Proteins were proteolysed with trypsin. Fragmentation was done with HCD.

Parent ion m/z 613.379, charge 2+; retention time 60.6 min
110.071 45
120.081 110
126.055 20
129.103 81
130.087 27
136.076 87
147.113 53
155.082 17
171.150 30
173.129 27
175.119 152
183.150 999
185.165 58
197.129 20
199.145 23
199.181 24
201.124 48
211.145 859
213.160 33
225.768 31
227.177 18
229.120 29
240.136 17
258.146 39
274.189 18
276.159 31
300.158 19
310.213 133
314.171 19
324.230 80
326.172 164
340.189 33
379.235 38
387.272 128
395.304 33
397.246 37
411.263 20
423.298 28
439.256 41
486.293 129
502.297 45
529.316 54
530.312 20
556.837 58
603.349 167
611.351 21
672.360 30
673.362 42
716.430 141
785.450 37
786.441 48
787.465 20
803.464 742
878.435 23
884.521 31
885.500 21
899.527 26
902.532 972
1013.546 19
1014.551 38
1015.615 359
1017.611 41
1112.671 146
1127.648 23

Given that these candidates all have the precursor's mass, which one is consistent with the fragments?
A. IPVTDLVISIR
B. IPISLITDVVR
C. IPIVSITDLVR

C

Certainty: 0.99
Identified fragments: 173.13 int SI-CO, 175.12 y(1), 183.15 a(2), 185.17 int IV-CO, 201.12 int SI, 211.15 b(2), 213.16 int IV, 229.12 int DL, 274.19 y(2), 310.21 int PIV, 324.23 b(3), 387.27 y(3), 395.30 a(4), 397.25 int PIVS, 423.30 b(4), 502.30 y(4), 556.84 y(10)^2, 603.35 y(5), 716.43 y(6), 785.45 y(7)-H2O, 786.44 y(7)-NH3, 803.46 y(7), 884.52 y(8)-H2O, 885.50 y(8)-NH3, 902.53 y(8), 1015.62 y(9), 1112.67 y(10)